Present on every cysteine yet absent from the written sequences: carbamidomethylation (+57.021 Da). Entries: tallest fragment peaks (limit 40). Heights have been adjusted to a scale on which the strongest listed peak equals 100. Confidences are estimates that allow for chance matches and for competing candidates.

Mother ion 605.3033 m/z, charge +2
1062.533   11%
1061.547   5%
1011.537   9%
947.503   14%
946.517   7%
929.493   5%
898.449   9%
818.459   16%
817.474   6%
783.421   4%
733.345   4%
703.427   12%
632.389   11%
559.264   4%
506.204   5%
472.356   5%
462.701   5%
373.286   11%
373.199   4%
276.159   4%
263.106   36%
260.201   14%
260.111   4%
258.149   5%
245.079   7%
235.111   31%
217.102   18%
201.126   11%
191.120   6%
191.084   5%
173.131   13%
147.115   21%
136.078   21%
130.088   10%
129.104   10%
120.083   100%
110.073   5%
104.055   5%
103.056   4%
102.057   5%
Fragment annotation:
mz,ion
147.115,y1 +K
260.201,y2 +I
373.286,y3 +I
472.356,y4 +V
632.389,y5 +C
703.427,y6 +A
818.459,y7 +N(deam)
947.503,y8 +E
1062.533,y9 +D
263.106,b2 +FD
129.104,y1-H2O
130.088,y1-NH3
929.493,y8-H2O
235.111,a2
245.079,DE internal
260.111,CV internal
102.057,Imm-E
120.083,Imm-F
Best match: FDEN(deam)ACVIIK - 0.98
Modified residues: deamidation on N4
Molecular formula: C53H84N12O18S
Calculated monoisotopic mass: 1208.5747 Da
Error: +14.3 ppm
Share of listed intensity explained: 67%
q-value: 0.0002
From protein: Large ribosomal subunit protein uL14 (rplNA, A0A1D2JVB3)
Species: Brochothrix thermosphacta
Residues whose order the peaks leave open: none

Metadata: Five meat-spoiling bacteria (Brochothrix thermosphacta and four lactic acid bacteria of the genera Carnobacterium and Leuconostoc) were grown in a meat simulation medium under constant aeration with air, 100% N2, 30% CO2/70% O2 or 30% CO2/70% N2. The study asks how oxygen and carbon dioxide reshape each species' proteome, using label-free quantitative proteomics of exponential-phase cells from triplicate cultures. Conditions of this sample: material: bacterial cells; medium: meat simulation medium; time: exponential growth phase. Protein cleavage by trypsin. Mass spectrometer Q Exactive HF-X, fragmentation HCD.